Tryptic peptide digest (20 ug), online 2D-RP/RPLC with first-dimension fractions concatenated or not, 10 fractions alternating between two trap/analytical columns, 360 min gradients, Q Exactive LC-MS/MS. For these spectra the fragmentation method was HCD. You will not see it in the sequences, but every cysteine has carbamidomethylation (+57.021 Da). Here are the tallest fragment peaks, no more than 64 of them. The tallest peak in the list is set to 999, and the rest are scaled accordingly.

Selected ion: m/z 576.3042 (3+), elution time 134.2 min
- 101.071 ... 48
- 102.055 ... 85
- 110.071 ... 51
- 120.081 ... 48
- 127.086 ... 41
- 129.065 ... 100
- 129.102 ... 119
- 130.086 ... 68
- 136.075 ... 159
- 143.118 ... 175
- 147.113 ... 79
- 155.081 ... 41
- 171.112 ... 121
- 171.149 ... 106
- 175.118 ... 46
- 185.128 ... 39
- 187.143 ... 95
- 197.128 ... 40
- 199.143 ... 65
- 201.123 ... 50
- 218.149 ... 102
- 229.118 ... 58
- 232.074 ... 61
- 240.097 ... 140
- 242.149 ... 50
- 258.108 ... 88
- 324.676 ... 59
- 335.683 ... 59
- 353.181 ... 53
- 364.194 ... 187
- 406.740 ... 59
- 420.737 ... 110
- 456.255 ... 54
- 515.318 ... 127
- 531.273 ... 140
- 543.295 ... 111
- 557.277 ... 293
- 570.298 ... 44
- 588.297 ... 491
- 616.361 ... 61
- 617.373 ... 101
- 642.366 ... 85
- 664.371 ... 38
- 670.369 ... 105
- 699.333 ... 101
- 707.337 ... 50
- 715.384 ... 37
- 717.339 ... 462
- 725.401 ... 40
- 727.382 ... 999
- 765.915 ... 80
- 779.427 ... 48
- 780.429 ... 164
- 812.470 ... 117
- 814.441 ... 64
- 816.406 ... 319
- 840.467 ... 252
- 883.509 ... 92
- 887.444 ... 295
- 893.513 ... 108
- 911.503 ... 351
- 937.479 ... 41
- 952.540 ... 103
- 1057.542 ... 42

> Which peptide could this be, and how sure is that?
RGAGTGGLGLAVEGPSEAK
Estimated confidence: 90%

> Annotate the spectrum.
b9 727.382
y6 588.297
y7 717.339
b11 911.503
y8 816.406
y9 887.444
b7 557.277
b10 840.467
b9²⁺ 364.194
int. GL-CO 143.118
y5 531.273
int. GL 171.112
y1-H2O 129.102
a10 812.470
b10²⁺ 420.737
y2 218.149
y7-H2O 699.333
int. GA 129.065
a11 883.509
immonium E 102.055
y1 147.113
y1-NH3 130.086
b8²⁺ 335.683
int. VE 229.118
b11²⁺ 456.255
int. GLA 242.149
y2-NH3 201.123
int. GA-CO 101.071
p-H2O³⁺ 570.298
y11 1057.542
int. GP 155.081
int. GP-CO 127.086
int. LA 185.128

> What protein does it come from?
Filamin-A (FLNA, P21333), residues 1381 to 1399.

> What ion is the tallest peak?
The ion b9 accounts for m/z 727.382: the first 9 residues (RGAGTGGLG), charge 1+.